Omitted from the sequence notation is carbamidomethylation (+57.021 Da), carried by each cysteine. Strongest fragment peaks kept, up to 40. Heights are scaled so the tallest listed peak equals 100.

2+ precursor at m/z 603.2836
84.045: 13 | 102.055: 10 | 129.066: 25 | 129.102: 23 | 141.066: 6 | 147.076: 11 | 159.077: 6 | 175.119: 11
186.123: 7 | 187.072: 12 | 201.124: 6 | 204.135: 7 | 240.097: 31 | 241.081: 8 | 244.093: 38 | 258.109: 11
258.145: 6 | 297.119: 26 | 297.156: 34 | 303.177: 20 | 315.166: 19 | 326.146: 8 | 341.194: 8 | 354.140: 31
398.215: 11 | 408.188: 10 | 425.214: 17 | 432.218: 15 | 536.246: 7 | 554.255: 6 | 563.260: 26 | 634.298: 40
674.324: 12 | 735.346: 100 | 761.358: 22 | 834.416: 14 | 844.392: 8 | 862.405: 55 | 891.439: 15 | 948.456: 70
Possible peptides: {"EQGGVTAMEQR": "high"}
Modifications: none
Calculated mass: 1204.5506 Da
Precursor error: +1.7 ppm
Intensity explained: 60%
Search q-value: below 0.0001
From protein: Phosphoserine aminotransferase (serC, Q9HZ66)
Protein positions: 257-267
Observed mass: 1204.553 Da
Order not fixed by the main ion series: E1-Q2
Fragment ions:
m/z 84.045: immonium E-H2O
m/z 102.055: a1
m/z 175.119: y1
m/z 201.124: VT internal
m/z 240.097: b2-H2O
m/z 241.081: b2-NH3
m/z 258.109: b2
m/z 258.145: GVT internal
m/z 297.119: b3-H2O
m/z 303.177: y2
m/z 315.166: GGVT internal
m/z 354.140: b4-H2O
m/z 432.218: y3
m/z 554.255: b6-H2O
m/z 563.260: y4
m/z 634.298: y5
m/z 735.346: y6
m/z 834.416: y7
m/z 891.439: y8
m/z 948.456: y9

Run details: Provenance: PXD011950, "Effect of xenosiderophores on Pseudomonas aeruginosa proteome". Material from Pseudomonas aeruginosa PAO1 was analysed. The peptides come from proteins digested with trypsin. The experiment used Q Exactive as its mass spectrometer.